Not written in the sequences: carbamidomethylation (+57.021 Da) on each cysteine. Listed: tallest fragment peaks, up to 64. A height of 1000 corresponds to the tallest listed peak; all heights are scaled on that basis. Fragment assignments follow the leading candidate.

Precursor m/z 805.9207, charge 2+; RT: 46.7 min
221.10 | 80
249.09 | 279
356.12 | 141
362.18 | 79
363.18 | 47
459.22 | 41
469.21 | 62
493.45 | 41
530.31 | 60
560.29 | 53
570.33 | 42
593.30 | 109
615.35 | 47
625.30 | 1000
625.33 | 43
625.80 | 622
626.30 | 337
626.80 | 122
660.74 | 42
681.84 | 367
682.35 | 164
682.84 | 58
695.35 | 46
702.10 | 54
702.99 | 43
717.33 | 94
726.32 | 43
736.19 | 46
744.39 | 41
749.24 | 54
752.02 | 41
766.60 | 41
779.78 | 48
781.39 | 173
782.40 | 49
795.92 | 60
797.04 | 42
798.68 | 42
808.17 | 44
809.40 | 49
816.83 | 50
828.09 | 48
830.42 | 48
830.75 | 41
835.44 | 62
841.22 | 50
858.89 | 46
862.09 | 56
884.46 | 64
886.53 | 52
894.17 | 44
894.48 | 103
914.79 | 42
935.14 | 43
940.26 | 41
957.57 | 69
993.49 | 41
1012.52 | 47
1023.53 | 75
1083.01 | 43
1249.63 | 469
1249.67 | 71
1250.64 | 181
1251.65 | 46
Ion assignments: 781.39 y7, 894.48 y8, 1023.53 y9, 1249.63 y11, 625.30 y11++, 681.84 y12++, 249.09 b2, 362.18 b3, 459.22 b4, 717.33 b6, 830.42 b7, 570.33 b5-H2O, 221.10 a2, 560.29 a5, 782.40 y7 13C
Best hit: TFLPEEISSM(ox)VLTK
Conf.: 99%
Could also be: none
Modifications: oxidation on M10; Monoisotopic mass: 1609.8273 Da; Precursor mass error: -0.3 ppm; Backbone bonds with an ion: 6 of 13; Source protein: Heat shock protein 70 (Q6WGI4); Position in protein: 95-108

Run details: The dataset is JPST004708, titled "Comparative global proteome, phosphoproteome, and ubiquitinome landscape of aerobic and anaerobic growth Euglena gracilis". The material is from Euglena gracilis. Recorded for this sample: strain: NIES-48; material: cells; treatment: anaerobic (sealed, dark, no shaking, 2 days); medium: nitrogen-free modified Cramer-Myers medium pH 3.5; extract: K-epsilon-GG ubiquitin remnant peptide enrichment; method: timsTOF HT, 60 min gradient, DDA. Cleavage enzyme: trypsin. Fragment masses are of low resolution, good to about 0.5 m/z.